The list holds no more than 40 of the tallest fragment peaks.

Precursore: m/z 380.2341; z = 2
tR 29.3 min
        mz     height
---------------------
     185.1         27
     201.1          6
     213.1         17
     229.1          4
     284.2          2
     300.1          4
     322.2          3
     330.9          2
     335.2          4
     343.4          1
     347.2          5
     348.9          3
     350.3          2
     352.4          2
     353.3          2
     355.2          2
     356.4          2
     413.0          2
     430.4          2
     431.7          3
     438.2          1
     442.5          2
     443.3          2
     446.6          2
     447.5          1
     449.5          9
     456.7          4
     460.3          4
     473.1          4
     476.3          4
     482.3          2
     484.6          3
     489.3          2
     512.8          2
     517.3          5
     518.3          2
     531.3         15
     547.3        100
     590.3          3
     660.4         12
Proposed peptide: VLAT(fo)VTK (confidence 80%); alternatively AIDLVTK (confidence 5%)
Different peptides fit this precursor.
Marked peaks (best match):
  185.1 a(2)
  213.1 b(2)
  347.2 y(3)
  476.3 y(4)
  547.3 y(5)
  660.4 y(6)

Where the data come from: Species listed for the study: Mus musculus and Rattus norvegicus. Conditions of this sample: material: brain membrane fraction; treatment: affinity purification with anti-RTN4R; method: Orbitrap Elite, CID top10. The digest was prepared with trypsin. Expect fragment mass errors of up to 0.5 m/z.